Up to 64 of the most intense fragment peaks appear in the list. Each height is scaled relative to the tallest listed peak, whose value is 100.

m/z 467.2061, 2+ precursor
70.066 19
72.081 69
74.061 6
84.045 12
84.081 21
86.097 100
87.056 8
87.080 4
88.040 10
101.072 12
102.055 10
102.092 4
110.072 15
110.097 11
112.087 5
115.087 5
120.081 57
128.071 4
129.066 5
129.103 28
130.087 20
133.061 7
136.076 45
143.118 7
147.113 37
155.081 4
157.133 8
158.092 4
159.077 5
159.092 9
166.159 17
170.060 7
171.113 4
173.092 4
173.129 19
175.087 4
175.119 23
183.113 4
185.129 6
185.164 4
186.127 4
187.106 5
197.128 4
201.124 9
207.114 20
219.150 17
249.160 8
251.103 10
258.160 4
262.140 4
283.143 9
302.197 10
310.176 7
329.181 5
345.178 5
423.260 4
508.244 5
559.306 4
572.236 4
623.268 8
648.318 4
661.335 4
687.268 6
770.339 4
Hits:
- VFDYM(+15.99)DK (prob. 0.99)
Modified residues: oxidation on M5 | Monoisotopic mass: 932.3950 Da | Share of listed intensity explained: 42% | Backbone bonds with an ion: 4 of 6 | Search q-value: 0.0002
Interpreted peaks: 72.081: immonium V, 84.081: immonium K-NH3, 88.040: immonium D, 120.081: immonium F, 129.103: y1-H2O, 130.087: y1-NH3, 136.076: immonium Y, 147.113: y1, 219.150: a2, 262.140: y2, 345.178: y3-CH4SO, 508.244: y4-CH4SO, 572.236: y4, 623.268: y5-CH4SO, 687.268: y5, 770.339: y6-CH4SO

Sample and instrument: The study's record names Caenorhabditis elegans and Homo sapiens. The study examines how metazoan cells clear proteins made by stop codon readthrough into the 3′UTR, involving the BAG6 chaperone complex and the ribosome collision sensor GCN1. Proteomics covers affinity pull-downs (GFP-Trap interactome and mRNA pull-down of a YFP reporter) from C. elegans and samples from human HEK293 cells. Protease: trypsin. Instrument: Q Exactive HF, HCD.